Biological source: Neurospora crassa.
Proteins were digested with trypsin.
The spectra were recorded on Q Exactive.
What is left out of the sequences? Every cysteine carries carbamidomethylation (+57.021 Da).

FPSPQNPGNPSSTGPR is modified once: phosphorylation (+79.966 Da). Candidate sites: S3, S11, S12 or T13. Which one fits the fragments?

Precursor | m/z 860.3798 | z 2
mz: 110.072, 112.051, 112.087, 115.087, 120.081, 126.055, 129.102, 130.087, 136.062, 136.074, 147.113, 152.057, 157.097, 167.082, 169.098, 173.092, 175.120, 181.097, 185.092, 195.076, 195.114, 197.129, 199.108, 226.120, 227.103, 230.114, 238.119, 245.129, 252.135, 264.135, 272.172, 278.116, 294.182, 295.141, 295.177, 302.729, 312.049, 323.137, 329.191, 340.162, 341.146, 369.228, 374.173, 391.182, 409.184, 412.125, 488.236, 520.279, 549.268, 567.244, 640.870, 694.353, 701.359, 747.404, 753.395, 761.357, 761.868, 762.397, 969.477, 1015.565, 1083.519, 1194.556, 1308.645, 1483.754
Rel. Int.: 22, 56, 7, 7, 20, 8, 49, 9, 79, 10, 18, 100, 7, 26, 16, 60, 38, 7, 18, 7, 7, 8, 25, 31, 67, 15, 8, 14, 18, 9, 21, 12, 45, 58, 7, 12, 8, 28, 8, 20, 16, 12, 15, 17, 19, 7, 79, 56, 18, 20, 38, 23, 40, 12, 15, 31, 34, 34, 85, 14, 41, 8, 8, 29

Localization to S3 is in line with y7 at 701.359, y10 at 969.477 and y11 at 1083.519; localization to S11 is not. A fit to y7 at 701.359, y10 at 969.477 and y11 at 1083.519 is obtained with S3 and not with S12. A fit to y7 at 701.359, y10 at 969.477 and y11 at 1083.519 is obtained with S3 and not with T13. The modification resides on S3; written in full, FPS[Phospho]PQNPGNPSSTGPR.

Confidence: 0.99
Identified fragments: 175.120 -> y1, 272.172 -> y2, 329.191 -> y3, 701.359 -> y7, 969.477 -> y10, 1083.519 -> y11, 245.129 -> b2, 412.125 -> b3, 1194.556 -> y12-NH3, 112.087 -> immonium R-NH3, 120.081 -> immonium F